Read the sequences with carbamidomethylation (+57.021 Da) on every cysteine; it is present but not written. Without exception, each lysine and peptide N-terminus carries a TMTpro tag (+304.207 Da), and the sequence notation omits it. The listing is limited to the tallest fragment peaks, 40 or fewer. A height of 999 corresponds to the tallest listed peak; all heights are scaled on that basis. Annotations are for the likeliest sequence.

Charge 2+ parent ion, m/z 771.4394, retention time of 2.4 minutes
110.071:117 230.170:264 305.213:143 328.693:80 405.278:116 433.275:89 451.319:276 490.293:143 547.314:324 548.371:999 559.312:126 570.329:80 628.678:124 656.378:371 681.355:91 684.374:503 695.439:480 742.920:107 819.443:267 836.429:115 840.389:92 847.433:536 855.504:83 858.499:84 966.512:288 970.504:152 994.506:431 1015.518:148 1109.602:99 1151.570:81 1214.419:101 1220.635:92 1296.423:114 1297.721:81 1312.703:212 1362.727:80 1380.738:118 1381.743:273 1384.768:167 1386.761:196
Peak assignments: 451.319 y1 +K, 548.371 y2 +P, 695.439 y3 +F, 858.499 y4 +Y, 1109.602 y7 +GGH, 433.275 b1 +Q, 490.293 b2 +G, 547.314 b3 +G, 684.374 b4 +H, 847.433 b5 +Y, 994.506 b6 +F, 405.278 a1, 656.378 a4, 819.443 a5, 966.512 a6, 110.071 immonium H, 305.213 whole tag
Putative peptide: QGGHYFPK 0.99
Modifications: only the fixed ones; Calculated mass: 1540.8647 Da; Cleavages seen: 7 of 7; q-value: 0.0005

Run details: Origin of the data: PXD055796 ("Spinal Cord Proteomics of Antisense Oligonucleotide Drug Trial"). The sample was sourced from Homo sapiens. The sample: run type: fraction series; material: spinal cord tissue; extract: high-pH reversed-phase peptide fraction; fraction: 06. The proteins underwent trypsin digestion. Measured on Orbitrap Astral (HCD).